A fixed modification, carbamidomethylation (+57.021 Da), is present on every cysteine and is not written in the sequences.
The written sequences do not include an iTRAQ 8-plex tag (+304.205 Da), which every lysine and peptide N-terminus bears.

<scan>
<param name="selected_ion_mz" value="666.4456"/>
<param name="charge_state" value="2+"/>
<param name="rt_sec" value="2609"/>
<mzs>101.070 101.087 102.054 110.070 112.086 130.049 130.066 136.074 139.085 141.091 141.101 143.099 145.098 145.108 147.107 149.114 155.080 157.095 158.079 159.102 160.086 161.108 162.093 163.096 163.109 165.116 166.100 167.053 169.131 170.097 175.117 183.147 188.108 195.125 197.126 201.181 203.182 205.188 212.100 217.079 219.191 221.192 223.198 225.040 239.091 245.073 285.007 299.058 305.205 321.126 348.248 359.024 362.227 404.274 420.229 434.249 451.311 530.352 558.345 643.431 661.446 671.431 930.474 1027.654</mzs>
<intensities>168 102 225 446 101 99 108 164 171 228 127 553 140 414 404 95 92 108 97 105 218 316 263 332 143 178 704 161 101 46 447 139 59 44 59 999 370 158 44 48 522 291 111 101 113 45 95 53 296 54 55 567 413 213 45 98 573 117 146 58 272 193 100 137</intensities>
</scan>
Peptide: GPVLPIK
Match probability: 0.85
Mass error: -2.4 ppm
Matched intensity: 13%
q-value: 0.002
Taxon: Drosophila melanogaster
Neutral mass: 1330.877 Da
Order not shown by the fragments: P2-V3, P5-I6
Peak assignments:
ion	m/z
y1	451.311
b1	362.227
y3	661.446
b4	671.431
b3	558.345
a3	530.352
y3-H2O	643.431

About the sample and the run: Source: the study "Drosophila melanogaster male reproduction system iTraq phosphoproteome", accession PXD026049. Species of origin: Drosophila melanogaster. Conditions of this sample: material: male reproductive system (testis, accessory gland, ejaculatory duct, ejaculatory bulb); extract: TiO2 phosphopeptide enrichment; mixed conditions: Wolbachia wMel-infected and uninfected males, 3 replicates each. Proteolysis was carried out with trypsin. Instrument: Q Exactive HF, HCD.